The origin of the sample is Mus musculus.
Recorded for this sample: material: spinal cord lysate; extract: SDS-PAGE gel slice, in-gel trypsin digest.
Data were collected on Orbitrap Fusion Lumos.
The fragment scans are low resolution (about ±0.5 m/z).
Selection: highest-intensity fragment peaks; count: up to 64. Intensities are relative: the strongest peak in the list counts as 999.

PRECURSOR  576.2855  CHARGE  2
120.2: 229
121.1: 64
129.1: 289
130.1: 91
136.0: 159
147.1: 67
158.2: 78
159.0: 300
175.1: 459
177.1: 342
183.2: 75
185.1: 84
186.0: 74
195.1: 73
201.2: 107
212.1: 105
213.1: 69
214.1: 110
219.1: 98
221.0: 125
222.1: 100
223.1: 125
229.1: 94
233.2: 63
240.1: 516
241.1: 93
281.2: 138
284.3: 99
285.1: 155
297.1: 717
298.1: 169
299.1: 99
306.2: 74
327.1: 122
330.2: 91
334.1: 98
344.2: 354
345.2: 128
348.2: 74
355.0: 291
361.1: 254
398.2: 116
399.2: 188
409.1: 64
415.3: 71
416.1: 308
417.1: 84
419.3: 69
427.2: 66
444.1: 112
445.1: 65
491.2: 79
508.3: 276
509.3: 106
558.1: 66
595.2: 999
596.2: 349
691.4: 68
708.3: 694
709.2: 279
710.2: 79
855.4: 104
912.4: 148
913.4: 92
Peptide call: [Dehydrated]-EQGFLSFWR
Assignment confidence: 0.99
Also possible: none in contention
Calculated monoisotopic mass: 1150.5560 Da | Matched intensity: 56% | Bonds covered: 7 of 8 | Order not shown by the fragments: E1-Q2
Marked peaks: y1-NH3 = 158.2, W immonium = 159.0, y1 = 175.1, a2 = 212.1, b2-NH3 = 223.1, b2 = 240.1, b3 = 297.1, y2-NH3 = 344.2, y2 = 361.1, y6-H2O(2+) = 419.3, b4-NH3 = 427.2, b4 = 444.1, y3-NH3 = 491.2, y3 = 508.3, y3+i = 509.3, y4 = 595.2, y4+i = 596.2, y5-NH3 = 691.4, y5 = 708.3, y5+i = 709.2, y6 = 855.4, y7 = 912.4, y7+i = 913.4